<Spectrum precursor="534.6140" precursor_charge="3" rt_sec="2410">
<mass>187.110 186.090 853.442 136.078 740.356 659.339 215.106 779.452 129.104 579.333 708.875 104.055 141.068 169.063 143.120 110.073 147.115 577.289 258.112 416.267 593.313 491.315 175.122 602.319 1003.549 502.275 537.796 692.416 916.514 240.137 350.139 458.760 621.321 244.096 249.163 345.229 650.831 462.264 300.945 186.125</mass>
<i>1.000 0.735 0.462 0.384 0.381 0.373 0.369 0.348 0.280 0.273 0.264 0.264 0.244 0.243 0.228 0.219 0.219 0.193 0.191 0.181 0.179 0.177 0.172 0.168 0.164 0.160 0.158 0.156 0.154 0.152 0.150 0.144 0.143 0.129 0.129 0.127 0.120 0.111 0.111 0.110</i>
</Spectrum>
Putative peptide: ANVNEASHSLYAGLR (prob. 0.99)
Molecular formula: C68H108N22O23
Calculated mass: 1600.7958 Da
Mass error: +15.2 ppm
Share of listed intensity explained: 50%
Taxon: Carnobacterium maltaromaticum
Observed mass: 1600.820 Da
Fragment annotation: {"y1": 175.12, "y3": 345.23, "y4": 416.27, "y5": 579.33, "y6": 692.42, "y7": 779.45, "y8": 916.51, "y8^2+": 458.76, "y9": 1003.55, "y9^2+": 502.28, "y10^2+": 537.80, "y11^2+": 602.32, "y12^2+": 659.34, "y13^2+": 708.88, "b2": 186.09, "y11-H2O^2+": 593.31, "y12-NH3^2+": 650.83, "b2-NH3": 169.06, "int(NE)": 244.10, "imm. H": 110.07, "imm. Y": 136.08}

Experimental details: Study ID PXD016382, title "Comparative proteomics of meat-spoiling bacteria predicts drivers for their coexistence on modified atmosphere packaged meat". Sample conditions: material: bacterial cells; medium: meat simulation medium; time: exponential growth phase. Digested with trypsin. The peptide ions were fragmented by HCD; the mass spectrometer was Q Exactive HF-X.